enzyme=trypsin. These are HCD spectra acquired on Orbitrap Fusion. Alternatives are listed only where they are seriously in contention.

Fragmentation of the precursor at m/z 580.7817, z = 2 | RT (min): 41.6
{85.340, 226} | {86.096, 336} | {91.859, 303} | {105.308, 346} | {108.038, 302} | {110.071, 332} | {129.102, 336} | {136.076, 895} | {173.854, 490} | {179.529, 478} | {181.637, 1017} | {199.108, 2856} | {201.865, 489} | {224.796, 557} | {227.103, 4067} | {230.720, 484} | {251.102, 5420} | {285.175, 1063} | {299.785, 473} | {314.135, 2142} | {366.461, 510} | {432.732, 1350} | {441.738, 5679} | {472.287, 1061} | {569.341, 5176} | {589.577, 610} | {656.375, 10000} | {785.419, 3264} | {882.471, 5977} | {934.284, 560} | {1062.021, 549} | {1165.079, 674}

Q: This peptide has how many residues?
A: 10 residues long.

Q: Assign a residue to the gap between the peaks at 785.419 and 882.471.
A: A gap of 97.052 fits proline (P), residue mass 97.053.

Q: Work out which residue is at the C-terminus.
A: Arginine (R).

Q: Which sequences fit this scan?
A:
1. DYPESPPTVR (99%)

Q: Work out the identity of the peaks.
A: 136.076 -> imm. Y, 199.108 -> internal PT, 227.103 -> internal PE, 251.102 -> a2, 285.175 -> y5++, 314.135 -> internal PES, 432.732 -> y8-H2O++, 441.738 -> y8++, 472.287 -> y4, 569.341 -> y5, 656.375 -> y6, 785.419 -> y7, 882.471 -> y8

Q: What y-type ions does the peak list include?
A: y4, y5, y6, y7 and y8.